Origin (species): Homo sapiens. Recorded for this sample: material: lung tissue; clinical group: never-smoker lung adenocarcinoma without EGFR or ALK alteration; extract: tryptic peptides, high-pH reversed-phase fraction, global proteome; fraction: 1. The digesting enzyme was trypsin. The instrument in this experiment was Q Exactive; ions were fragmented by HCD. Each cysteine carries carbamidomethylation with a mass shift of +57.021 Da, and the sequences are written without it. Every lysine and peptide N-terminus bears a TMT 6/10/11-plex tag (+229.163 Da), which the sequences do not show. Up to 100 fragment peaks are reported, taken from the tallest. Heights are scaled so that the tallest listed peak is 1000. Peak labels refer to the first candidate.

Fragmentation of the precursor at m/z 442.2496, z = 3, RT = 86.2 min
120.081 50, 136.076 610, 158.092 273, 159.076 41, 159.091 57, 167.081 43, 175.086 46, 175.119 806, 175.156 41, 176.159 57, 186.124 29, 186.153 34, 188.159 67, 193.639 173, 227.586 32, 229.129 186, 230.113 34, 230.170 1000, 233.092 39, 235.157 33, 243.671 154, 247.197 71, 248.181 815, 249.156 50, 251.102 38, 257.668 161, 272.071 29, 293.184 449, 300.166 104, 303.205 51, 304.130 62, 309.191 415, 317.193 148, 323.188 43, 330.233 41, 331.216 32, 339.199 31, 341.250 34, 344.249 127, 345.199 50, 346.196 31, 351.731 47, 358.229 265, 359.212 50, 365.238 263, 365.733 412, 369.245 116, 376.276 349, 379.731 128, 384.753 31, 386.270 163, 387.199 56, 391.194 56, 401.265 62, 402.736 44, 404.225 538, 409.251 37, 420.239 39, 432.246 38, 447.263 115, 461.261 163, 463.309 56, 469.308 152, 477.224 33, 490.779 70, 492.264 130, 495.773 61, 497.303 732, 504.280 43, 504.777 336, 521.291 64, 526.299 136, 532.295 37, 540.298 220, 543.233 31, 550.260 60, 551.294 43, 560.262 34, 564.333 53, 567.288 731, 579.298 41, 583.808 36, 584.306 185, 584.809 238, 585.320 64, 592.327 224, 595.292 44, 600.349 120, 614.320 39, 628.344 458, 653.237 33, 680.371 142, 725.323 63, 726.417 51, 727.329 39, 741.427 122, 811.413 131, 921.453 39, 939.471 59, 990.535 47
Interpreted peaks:
- imm(Y), 136.076
- y1-17, 158.092
- int(SA), 159.076
- y1, 175.119
- b1(2+), 193.639
- y2-17, 229.129
- int(SAA), 230.113
- tag ion, 230.170
- int(YS-18), 233.092
- b2-17(2+), 249.156
- int(YS), 251.102
- b2(2+), 257.668
- y3-17, 300.166
- y3, 317.193
- b3(2+), 323.188
- b4(2+), 379.731
- b1, 386.270
- y4-17, 387.199
- y4, 404.225
- b5(2+), 461.261
- b6-18(2+), 495.773
- b2-17, 497.303
- b6(2+), 504.777
- b7(2+), 540.298
- y5-17, 550.260
- y5, 567.288
- b3-17, 628.344
- y6, 680.371
- b4-17, 741.427
- y7, 811.413
- y8-18, 921.453
- y8, 939.471
- b6-18, 990.535
Proposed sequence: RQMIYSAAR (99%)
Mods: only the fixed ones
Monoisotopic mass: 1323.7284 Da
Precursor error: -1.1 ppm
Bond coverage: 8 of 8
Organism: Homo sapiens